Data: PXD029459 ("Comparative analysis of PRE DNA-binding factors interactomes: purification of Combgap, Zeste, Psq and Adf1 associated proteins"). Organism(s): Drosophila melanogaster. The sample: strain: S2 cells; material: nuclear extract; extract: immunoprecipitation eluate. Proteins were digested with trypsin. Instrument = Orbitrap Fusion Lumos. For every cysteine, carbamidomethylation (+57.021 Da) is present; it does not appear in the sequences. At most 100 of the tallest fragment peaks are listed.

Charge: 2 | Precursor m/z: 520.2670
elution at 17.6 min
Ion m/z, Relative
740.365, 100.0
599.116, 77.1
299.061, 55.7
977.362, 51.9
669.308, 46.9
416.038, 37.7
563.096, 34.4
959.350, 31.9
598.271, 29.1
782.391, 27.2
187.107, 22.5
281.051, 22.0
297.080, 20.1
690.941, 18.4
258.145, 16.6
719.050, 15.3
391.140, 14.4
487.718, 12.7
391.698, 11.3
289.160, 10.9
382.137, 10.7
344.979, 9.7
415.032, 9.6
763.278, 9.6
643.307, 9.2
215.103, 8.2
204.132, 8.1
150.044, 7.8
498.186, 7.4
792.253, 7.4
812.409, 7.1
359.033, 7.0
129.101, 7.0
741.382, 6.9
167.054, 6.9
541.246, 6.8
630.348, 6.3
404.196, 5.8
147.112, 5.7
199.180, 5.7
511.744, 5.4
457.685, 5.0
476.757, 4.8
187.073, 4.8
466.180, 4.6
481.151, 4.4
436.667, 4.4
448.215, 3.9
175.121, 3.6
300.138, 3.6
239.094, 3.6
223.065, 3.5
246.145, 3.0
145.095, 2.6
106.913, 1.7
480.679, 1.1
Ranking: {"SGILAGHDNR": "very strong, 99%"}
Modified residues: none
Calculated mass: 1038.5207 Da
Bond coverage: 8 of 9
Observed mass: 1038.519 Da
Labelled peaks: 175.12 y_1, 258.15 b_3, 289.16 y_2, 391.70 y_7^2+, 404.20 y_3, 476.76 y_9^2+, 511.74 p-NH3^2+, 541.25 y_4, 598.27 y_5, 669.31 y_6, 782.39 y_7